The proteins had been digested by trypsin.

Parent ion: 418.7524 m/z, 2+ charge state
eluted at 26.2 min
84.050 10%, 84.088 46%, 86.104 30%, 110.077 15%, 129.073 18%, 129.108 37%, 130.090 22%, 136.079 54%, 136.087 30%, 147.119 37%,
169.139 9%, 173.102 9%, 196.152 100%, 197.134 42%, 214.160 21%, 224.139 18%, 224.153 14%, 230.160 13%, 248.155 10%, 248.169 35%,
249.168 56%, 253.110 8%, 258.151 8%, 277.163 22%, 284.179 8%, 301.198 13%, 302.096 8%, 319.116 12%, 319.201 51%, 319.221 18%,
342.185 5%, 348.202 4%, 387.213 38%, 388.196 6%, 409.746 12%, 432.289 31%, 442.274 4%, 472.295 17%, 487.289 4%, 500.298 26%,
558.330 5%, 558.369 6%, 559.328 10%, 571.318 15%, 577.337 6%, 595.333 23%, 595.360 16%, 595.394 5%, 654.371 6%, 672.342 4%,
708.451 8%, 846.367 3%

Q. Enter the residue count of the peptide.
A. Peptide length = 7 residues.

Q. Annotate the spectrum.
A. y1 +K = 147.119, y2 +T = 248.155, y3 +A = 319.201, y4 +I = 432.289, y5 +Y = 595.333, y6 +I = 708.451, y1-NH3 = 130.090, y2-H2O = 230.160, y3-H2O = 301.198, y5-H2O = 577.337, b2-H2O = 224.139, b3-H2O = 387.213, b3-NH3 = 388.196, b4-H2O = 500.298, b5-H2O = 571.318, a2 = 214.160, p-H2O^2 = 409.746, Imm-Y = 136.079

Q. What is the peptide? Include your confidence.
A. QIYIATK, probability 99%

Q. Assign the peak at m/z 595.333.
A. Identity of m/z 595.333: y5 - the last 5 residues (YIATK), charge 1+.

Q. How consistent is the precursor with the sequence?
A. Using the theoretical m/z of 418.7475, one obtains an error of +11.8 ppm.

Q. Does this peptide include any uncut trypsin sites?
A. No.